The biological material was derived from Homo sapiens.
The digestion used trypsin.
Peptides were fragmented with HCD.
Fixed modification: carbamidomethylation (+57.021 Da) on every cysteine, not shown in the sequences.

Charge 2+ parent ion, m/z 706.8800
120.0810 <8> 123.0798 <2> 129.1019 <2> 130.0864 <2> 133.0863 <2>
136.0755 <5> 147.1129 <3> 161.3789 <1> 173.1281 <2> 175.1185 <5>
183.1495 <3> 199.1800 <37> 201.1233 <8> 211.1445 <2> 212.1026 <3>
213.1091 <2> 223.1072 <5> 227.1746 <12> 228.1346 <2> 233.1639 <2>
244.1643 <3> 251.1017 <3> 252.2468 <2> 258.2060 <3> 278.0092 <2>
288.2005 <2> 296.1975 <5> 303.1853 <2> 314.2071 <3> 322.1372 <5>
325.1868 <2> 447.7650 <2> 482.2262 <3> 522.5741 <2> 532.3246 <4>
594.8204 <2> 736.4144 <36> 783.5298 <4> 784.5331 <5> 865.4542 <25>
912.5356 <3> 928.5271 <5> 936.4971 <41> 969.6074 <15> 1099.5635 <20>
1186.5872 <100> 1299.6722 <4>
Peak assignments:
y1+	175.12
y2+	288.20
y4+	532.32
y6+	736.41
y7+	865.45
y8+	936.50
y9+	1099.56
y10+	1186.59
y11+	1299.67
b2+	227.17
b3+	314.21
b3-H2O+	296.20
a2+	199.18
internal-IS-CO	173.13
internal-IS	201.12
internal-SY-CO	223.11
internal-SY	251.10
internal-SYA	322.14
imm(F)	120.08
imm(Y)	136.08
Hits: {"IISYAQ(deam)GFMLLR": "99%"}
Modifications: deamidation on Q6
Error: -5.6 ppm
Share of listed intensity explained: 80%
Protein: 6-phosphogluconate dehydrogenase, decarboxylating (PGD, P52209)
Species: Homo sapiens
Observed mass: 1411.745 Da